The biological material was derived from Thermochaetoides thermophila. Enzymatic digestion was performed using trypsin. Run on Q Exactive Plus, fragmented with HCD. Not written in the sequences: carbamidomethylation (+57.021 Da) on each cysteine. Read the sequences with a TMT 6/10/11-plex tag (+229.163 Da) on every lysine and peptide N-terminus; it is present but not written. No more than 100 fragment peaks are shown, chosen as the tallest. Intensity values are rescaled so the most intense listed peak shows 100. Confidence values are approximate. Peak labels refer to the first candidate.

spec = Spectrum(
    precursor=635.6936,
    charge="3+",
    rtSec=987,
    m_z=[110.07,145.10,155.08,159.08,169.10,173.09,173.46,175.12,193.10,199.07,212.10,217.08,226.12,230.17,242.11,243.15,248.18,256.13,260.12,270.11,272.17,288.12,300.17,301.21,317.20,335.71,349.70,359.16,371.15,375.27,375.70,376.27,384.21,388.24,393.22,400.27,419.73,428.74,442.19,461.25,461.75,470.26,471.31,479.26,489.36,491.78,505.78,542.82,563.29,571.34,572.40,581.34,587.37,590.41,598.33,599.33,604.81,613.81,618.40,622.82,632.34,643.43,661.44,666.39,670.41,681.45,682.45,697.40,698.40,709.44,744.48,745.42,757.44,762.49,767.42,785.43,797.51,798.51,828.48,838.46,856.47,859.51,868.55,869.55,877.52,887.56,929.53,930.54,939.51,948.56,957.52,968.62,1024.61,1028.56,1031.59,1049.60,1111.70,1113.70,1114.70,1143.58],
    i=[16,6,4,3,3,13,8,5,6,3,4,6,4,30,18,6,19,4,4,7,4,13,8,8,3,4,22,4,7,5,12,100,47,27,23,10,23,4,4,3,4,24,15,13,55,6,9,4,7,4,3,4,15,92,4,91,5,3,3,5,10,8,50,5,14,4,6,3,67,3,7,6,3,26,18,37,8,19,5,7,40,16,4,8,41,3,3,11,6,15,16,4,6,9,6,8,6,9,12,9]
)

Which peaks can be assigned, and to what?
376.27 = y1, 489.36 = y2, 590.41 = y3, 661.44 = y4, 762.49 = y5, 877.52 = y6, 948.56 = y7, 1049.60 = y8, 317.20 = b1, 388.24 = b2, 599.33 = b4, 698.40 = b5, 785.43 = b6, 856.47 = b7, 957.52 = b8, 1028.56 = b9, 1143.58 = b10, 572.40 = y3-H2O, 643.43 = y4-H2O, 744.48 = y5-H2O, 859.51 = y6-H2O, 930.54 = y7-H2O, 1031.59 = y8-H2O, 767.42 = b6-H2O, 838.46 = b7-H2O, 939.51 = b8-H2O, 571.34 = a4, 670.41 = a5, 757.44 = a6, 828.48 = a7, 145.10 = int. AT-CO, 155.08 = int. AT-H2O, 159.08 = int. SA, 169.10 = int. AP, 173.09 = int. AT, 199.07 = int. DT-H2O, 212.10 = int. PN, 217.08 = int. DT, 242.11 = int. SAT-H2O, 260.12 = int. SAT, 270.11 = int. TAD-H2O, 288.12 = int. TAD, 359.16 = int. ATAD, 230.17 = whole tag

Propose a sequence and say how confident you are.
- SAPNVSATADTATIK: near certain

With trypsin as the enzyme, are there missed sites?
Count: 0.

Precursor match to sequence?
The theoretical value, m/z 635.6946, yields a relative error of -1.6 ppm.

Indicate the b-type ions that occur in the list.
b1, b2, b4, b5, b6, b7, b8, b9 and b10.